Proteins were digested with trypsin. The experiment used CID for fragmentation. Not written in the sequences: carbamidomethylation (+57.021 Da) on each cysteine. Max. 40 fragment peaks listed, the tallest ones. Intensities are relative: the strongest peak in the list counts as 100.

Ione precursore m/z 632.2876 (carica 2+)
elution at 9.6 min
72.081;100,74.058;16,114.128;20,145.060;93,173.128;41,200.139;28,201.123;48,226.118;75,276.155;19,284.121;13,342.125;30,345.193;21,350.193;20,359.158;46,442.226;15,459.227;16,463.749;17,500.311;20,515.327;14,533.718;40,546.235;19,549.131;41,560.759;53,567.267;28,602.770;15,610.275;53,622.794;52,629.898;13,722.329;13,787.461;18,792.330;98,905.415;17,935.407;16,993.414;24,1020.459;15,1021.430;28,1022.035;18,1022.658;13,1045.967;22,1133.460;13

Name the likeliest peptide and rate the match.
(carb)-TVDLNNCQEK
Confidence: high
Other contenders: none in contention

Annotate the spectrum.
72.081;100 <imm. V>,74.058;16 <none>,114.128;20 <none>,145.060;93 <b1+>,173.128;41 <none>,200.139;28 <none>,201.123;48 <none>,226.118;75 <b2-H2O+>,276.155;19 <y2+>,284.121;13 <none>,342.125;30 <none>,345.193;21 <none>,350.193;20 <none>,359.158;46 <b3+>,442.226;15 <int VDLN>,459.227;16 <none>,463.749;17 <none>,500.311;20 <none>,515.327;14 <none>,533.718;40 <none>,546.235;19 <y4-H2O+>,549.131;41 <none>,560.759;53 <none>,567.267;28 <none>,602.770;15 <none>,610.275;53 <none>,622.794;52 <none>,629.898;13 <none>,722.329;13 <none>,787.461;18 <none>,792.330;98 <y6+>,905.415;17 <y7+>,935.407;16 <none>,993.414;24 <none>,1020.459;15 <y8+>,1021.430;28 <none>,1022.035;18 <none>,1022.658;13 <none>,1045.967;22 <none>,1133.460;13 <none>

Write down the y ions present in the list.
y2, y6, y7 and y8.

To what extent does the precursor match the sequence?
The theoretical value, m/z 632.2853, yields a relative error of +3.6 ppm.

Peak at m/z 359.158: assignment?
m/z 359.158 = b3+; the first 3 residues (TVD), charge 1+.

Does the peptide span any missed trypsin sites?
The peptide contains none.